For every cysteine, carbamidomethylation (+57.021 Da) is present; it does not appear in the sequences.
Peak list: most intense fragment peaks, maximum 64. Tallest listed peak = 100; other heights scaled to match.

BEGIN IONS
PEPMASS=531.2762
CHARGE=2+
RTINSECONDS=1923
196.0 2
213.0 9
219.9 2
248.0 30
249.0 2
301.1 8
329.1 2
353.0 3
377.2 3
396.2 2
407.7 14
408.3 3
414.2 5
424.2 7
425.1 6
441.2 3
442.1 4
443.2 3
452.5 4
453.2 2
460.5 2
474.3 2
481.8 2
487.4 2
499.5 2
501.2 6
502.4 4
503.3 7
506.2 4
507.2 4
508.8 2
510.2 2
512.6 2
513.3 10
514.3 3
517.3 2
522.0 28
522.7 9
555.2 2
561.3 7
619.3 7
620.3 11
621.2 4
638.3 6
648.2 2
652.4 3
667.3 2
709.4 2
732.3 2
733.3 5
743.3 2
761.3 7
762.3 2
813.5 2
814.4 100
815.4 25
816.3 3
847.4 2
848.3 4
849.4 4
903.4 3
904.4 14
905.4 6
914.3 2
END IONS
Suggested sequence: SCPGVFLPGK
Estimated confidence: 99%
Modified residues: only the fixed ones; Chemical formula: C48H76N12O13S; Calculated mass: 1060.5376 Da; Error: +0.3 ppm; Explained intensity: 58%; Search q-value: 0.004
Assigned peaks:
* 248.0 = b2
* 301.1 = y3
* 396.2 = y4-H2O
* 407.7 = y8++
* 414.2 = y4
* 501.2 = b5
* 522.0 = p-H2O++
* 561.3 = y5
* 620.3 = a6
* 648.2 = b6
* 733.3 = a7
* 743.3 = b7-H2O
* 761.3 = b7
* 762.3 = b7 isotope
* 814.4 = y8
* 815.4 = y8 isotope

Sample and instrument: Sample details: run type: standard; material: synthetic tryptic peptide pool. Fragment spectra were generated by CID and measured on Orbitrap Fusion ETD. Fragments were measured at unit resolution, so match them within 0.5 m/z. The peptides are synthetic standards.